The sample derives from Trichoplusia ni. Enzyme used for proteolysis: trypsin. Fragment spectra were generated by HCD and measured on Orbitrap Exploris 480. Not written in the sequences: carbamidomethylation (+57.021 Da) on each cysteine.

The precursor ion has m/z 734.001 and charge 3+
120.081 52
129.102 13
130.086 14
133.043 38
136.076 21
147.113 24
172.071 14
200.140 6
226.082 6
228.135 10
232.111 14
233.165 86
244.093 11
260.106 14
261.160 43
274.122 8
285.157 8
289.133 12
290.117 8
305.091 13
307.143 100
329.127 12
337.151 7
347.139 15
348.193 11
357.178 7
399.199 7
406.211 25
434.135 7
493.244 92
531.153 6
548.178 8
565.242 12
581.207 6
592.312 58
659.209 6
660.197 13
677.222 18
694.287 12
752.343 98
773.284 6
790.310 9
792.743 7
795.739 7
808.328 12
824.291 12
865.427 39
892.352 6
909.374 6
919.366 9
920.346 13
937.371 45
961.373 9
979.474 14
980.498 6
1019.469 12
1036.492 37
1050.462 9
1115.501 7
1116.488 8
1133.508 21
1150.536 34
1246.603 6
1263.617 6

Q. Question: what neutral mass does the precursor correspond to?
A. First m/z − 1.00728, then × 3: 2198.981 Da.

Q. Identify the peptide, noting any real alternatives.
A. IFSGCENELNGNLCVSVCK (confidence 99%)

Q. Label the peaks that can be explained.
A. 307.143 [y2], 752.343 [y6], 493.244 [y4], 233.165 [a2], 592.312 [y5], 120.081 [F immonium], 937.371 [b8], 261.160 [b2], 865.427 [y7], 133.043 [C(cam) immonium], 1036.492 [y9], 1150.536 [y10], 406.211 [y3], 147.113 [y1], 1133.508 [y10-NH3], 347.139 [internal CVS], 130.086 [y1-NH3], 172.071 [internal NG], 232.111 [internal CV-CO], 979.474 [y8], 260.106 [internal CV], 920.346 [b8-NH3], 129.102 [y1-H2O], 305.091 [internal SGC], 808.328 [b7], 329.127 [internal CVS-H2O], 1019.469 [y9-NH3], 565.242 [b5], 694.287 [b6], 289.133 [y2-H2O], 244.093 [internal EN], 348.193 [b3], 228.135 [internal LN], 1050.462 [b9], 919.366 [b8-H2O], 290.117 [y2-NH3], 274.122 [internal LC], 285.157 [internal LNG], 399.199 [internal LNGN], 434.135 [internal SGCE], 357.178 [internal NEL], 226.082 [internal EN-H2O], 909.374 [a8], 1263.617 [y11], 1246.603 [y11-NH3], 200.140 [internal LN-CO]

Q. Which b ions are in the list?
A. b2, b3, b5, b6, b7, b8 and b9.

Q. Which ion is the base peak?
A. m/z 307.143 is due to y2, that is, the last 2 residues (CK), charge 1+.